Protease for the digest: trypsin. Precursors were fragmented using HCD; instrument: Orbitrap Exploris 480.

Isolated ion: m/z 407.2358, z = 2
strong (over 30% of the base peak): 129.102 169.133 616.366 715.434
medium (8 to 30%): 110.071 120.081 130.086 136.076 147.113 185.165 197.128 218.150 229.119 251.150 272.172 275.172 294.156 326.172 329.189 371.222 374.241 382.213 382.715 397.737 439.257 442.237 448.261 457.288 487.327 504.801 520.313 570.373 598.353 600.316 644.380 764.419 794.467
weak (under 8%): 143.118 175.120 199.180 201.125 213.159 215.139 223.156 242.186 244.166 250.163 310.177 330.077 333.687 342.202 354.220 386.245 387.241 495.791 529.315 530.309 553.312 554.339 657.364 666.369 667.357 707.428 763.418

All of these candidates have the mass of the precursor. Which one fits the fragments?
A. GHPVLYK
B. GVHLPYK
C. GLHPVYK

GVHLPYK, candidate B.

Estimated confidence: 90%
Identified fragments: 129.102 a2, 147.113 y1, 329.189 y5(2+), 110.071 imm(H), 130.086 y1-NH3, 294.156 b3, 136.076 imm(Y), 520.313 y4, 667.357 b6, 310.177 y2
Probably mixed in: LVLTSHLGRPK [z=3] - 213.159 b2, 244.166 y2, 457.288 y4, 570.373 y5, 707.428 y6, 794.467 y7